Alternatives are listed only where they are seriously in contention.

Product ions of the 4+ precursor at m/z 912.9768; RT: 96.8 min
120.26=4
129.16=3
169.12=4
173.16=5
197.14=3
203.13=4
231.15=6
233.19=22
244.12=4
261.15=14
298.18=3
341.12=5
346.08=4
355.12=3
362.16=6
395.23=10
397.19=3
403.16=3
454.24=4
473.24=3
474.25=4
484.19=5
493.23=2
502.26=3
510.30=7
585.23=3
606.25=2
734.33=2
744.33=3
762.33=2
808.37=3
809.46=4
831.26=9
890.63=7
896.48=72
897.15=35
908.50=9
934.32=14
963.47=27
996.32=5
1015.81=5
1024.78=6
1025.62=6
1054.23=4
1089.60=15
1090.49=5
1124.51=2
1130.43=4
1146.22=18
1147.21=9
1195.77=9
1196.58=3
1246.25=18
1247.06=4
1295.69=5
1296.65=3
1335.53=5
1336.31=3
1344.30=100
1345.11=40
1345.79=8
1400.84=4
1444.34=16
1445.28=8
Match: IFTEDGVSIPVTVIEVEANRVTQVKDLAN(deam)DGYR (low); or IFTEDGVSIPVTVIEVEAN(deam)RVTQVKDLANDGYR (very low); or IFTEDGVSIPVTVIEVEANRVTQ(deam)VKDLANDGYR (very low)
The peaks do not settle the modification site.
Peaks accounted for (top candidate):
120.26=4 = Imm-F
129.16=3 = n/a
169.12=4 = n/a
173.16=5 = n/a
197.14=3 = n/a
203.13=4 = n/a
231.15=6 = n/a
233.19=22 = a2
244.12=4 = n/a
261.15=14 = b2
298.18=3 = n/a
341.12=5 = n/a
346.08=4 = n/a
355.12=3 = n/a
362.16=6 = b3
395.23=10 = y3
397.19=3 = n/a
403.16=3 = n/a
454.24=4 = n/a
473.24=3 = b4-H2O
474.25=4 = n/a
484.19=5 = n/a
493.23=2 = y4-NH3
502.26=3 = n/a
510.30=7 = y4
585.23=3 = n/a
606.25=2 = b5
734.33=2 = n/a
744.33=3 = b7-H2O
762.33=2 = b7
808.37=3 = n/a
809.46=4 = y7
831.26=9 = y22+++ or b8-H2O
890.63=7 = n/a
896.48=72 = y24+++
897.15=35 = n/a
908.50=9 = precursor-H2O++++
934.32=14 = y25+++
963.47=27 = y26+++
996.32=5 = n/a
1015.81=5 = n/a
1024.78=6 = n/a
1025.62=6 = n/a
1054.23=4 = n/a
1089.60=15 = y19++
1090.49=5 = n/a
1124.51=2 = n/a
1130.43=4 = n/a
1146.22=18 = y20++
1147.21=9 = n/a
1195.77=9 = y21++
1196.58=3 = n/a
1246.25=18 = y22++
1247.06=4 = n/a
1295.69=5 = y23++
1296.65=3 = n/a
1335.53=5 = n/a
1336.31=3 = n/a
1344.30=100 = y24++
1345.11=40 = n/a
1345.79=8 = n/a
1400.84=4 = y25++
1444.34=16 = y26++
1445.28=8 = n/a

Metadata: The digest was prepared with trypsin. MS instrument: Orbitrap Fusion | fragmentation: HCD. The fragment scans are low resolution (about ±0.5 m/z).